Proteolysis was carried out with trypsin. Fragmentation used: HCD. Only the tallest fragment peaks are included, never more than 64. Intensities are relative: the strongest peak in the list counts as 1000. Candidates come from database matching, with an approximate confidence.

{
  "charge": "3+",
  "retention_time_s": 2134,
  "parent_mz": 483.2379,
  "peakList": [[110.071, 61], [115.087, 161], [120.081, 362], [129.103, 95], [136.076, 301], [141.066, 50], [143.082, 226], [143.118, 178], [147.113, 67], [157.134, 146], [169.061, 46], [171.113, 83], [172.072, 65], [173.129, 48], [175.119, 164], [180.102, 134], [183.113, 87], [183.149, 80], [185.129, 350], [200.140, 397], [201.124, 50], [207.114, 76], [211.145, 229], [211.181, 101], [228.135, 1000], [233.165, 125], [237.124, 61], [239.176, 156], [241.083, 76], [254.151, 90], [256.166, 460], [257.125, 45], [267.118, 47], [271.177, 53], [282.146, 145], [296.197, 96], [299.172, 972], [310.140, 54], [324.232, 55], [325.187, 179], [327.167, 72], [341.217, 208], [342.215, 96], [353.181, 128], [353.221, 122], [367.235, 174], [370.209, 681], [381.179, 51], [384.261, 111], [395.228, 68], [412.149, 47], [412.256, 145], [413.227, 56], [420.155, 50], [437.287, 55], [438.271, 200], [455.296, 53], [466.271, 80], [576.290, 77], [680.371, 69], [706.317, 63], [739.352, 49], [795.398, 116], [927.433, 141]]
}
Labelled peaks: 175.119 is y_1+, 413.227 is y_3+, 207.114 is y_3++, 576.290 is y_4+, 739.352 is y_5+, 927.433 is y_7+, 110.071 is H immonium, 120.081 is F immonium, 136.076 is Y immonium
Top hit: IM(ox)FLSTYYHTR
How sure: moderate
Neutral mass: 1446.692 Da